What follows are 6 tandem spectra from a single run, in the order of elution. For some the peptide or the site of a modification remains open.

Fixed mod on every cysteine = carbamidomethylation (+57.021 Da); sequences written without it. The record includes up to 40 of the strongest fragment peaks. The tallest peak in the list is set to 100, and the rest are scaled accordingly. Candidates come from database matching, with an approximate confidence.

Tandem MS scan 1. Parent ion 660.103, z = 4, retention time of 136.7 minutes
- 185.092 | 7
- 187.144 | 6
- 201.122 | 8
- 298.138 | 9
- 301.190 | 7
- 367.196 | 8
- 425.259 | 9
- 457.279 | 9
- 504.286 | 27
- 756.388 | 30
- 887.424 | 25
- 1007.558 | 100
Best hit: LKGSAPSDMLDSLTTIPELKDHLR
Match confidence: low
Precursor neutral mass: 2636.383 Da
Assignments:
- int PS, 185.092
- int SL, 201.122
- y3, 425.259
- b5, 457.279
- y8^2+, 504.286
- b8, 756.388
- b9, 887.424
- y8, 1007.558

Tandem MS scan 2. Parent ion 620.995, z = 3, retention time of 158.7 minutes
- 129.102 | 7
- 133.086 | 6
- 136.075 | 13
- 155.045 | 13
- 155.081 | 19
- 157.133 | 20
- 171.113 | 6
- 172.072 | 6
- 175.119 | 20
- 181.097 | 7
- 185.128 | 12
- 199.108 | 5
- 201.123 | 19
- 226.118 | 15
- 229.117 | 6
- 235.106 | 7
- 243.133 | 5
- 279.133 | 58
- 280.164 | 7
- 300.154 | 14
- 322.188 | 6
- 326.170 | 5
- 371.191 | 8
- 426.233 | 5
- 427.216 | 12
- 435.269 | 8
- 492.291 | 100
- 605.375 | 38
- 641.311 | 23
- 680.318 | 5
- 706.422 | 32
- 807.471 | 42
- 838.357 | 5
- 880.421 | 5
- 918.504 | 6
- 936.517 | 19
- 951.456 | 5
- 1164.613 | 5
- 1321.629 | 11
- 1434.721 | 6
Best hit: GNPTVEVDLETTLGIFR
Match confidence: high
Formula: C82H133N21O28
Precursor neutral mass: 1859.963 Da
Assignments:
- b2-NH3, 155.045
- int LG, 171.113
- b2, 172.072
- y1, 175.119
- int PT-H2O, 181.097
- int PT, 199.108
- int TV, 201.123
- int VE, 229.117
- int LE, 243.133
- y2, 322.188
- int PTVE, 427.216
- y3, 435.269
- y4, 492.291
- y5, 605.375
- int PTVEVD, 641.311
- b7-NH3, 680.318
- y6, 706.422
- y7, 807.471
- y8-H2O, 918.504
- y8, 936.517
- y10, 1164.613

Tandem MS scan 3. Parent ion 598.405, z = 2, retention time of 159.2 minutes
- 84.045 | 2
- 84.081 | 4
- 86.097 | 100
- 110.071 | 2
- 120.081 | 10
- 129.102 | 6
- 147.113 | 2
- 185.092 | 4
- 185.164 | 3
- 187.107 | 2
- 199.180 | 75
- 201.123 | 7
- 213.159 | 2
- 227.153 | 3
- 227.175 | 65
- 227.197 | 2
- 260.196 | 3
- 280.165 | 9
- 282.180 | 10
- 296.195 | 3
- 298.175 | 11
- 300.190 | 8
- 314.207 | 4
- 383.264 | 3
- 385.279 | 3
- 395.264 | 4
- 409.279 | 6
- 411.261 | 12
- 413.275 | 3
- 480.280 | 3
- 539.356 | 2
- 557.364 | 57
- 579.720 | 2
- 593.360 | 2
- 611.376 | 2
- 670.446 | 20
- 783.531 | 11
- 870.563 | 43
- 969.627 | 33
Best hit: LLVSLLPSILK
Match confidence: high
Formula: C58H106N12O14
Precursor neutral mass: 1194.795 Da
Assignments:
- immonium K-NH3, 84.081
- immonium L/I, 86.097
- y1-H2O, 129.102
- y1, 147.113
- int PS, 185.092
- int LV-CO, 185.164
- int VS, 187.107
- a2, 199.180
- int SL, 201.123
- int LV, 213.159
- b2, 227.175
- y2, 260.196
- int LPS-H2O, 280.165
- int LVS-H2O, 282.180
- int SLL-H2O, 296.195
- int LPS, 298.175
- int LVS, 300.190
- int SLL, 314.207
- y7-H2O^2+, 383.264
- a4, 385.279
- b4-H2O, 395.264
- int SLLP, 411.261
- b4, 413.275
- y5-H2O, 539.356
- y5, 557.364
- y6, 670.446
- y7, 783.531
- y8, 870.563
- y9, 969.627

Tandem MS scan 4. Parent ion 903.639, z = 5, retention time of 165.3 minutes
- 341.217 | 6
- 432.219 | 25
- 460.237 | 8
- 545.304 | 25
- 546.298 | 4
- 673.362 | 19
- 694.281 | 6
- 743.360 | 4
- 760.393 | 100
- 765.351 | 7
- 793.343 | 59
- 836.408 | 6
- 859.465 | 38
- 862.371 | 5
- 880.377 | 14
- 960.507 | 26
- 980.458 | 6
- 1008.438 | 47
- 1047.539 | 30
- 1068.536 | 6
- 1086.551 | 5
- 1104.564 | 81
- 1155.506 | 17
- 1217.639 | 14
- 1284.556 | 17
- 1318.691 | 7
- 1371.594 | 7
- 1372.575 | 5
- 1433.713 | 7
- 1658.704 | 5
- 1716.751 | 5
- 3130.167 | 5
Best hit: DSGRDYVSQFESSSLGQQLNLNLLENWDTLGSTVSQLQER
Match confidence: fairly high
Formula: C192H301N55O71
Precursor neutral mass: 4513.159 Da
Assignments:
- int LNL, 341.217
- y3, 432.219
- y4, 545.304
- y5, 673.362
- b6, 694.281
- y6-NH3, 743.360
- y6, 760.393
- a7, 765.351
- b7, 793.343
- y7, 859.465
- b8-H2O, 862.371
- b8, 880.377
- y8, 960.507
- b9, 1008.438
- y9, 1047.539
- y10-H2O, 1086.551
- y10, 1104.564
- b10, 1155.506
- y11, 1217.639
- b11, 1284.556
- y12, 1318.691
- b12, 1371.594
- y13, 1433.713
- b15, 1658.704

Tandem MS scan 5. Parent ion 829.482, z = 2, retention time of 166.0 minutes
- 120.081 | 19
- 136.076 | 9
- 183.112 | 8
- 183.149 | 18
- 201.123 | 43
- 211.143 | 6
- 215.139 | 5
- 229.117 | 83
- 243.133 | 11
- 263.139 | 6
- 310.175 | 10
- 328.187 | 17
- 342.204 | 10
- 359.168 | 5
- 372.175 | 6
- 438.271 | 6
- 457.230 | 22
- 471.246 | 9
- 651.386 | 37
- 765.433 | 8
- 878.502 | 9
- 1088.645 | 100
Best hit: EVVELPILNPFLFK
Match confidence: high
Formula: C82H128N16O20
Precursor neutral mass: 1656.949 Da
Assignments:
- immonium F, 120.081
- int LP-CO, 183.149
- a2, 201.123
- int LP, 211.143
- int EL-CO, 215.139
- b2, 229.117
- int EL, 243.133
- b3-H2O, 310.175
- b3, 328.187
- int VEL, 342.204
- int PILN, 438.271
- b4, 457.230
- y5, 651.386
- y6, 765.433
- y7, 878.502
- y9, 1088.645

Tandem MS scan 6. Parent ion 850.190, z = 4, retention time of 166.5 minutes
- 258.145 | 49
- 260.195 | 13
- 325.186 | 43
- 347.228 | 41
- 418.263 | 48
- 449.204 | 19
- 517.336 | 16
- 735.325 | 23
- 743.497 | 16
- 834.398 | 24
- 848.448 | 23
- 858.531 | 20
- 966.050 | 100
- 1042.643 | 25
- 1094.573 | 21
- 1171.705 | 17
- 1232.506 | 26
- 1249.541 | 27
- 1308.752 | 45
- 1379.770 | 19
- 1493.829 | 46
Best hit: YGIDATNVGDEGGFAPNILNAHEALDLLVASIK
Match confidence: high
Formula: C151H237N39O50
Precursor neutral mass: 3396.731 Da
Assignments:
- int VAS, 258.145
- y2, 260.195
- int PNI, 325.186
- y3, 347.228
- y4, 418.263
- b4, 449.204
- y5, 517.336
- b7, 735.325
- y7, 743.497
- b8, 834.398
- y8, 858.531
- y18^2+, 966.050
- y10, 1042.643
- y11, 1171.705
- b13-NH3, 1232.506
- b13, 1249.541
- y12, 1308.752
- y13, 1379.770
- y14, 1493.829

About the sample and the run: The proteins underwent trypsin digestion. Instrument of acquisition: Q Exactive Plus.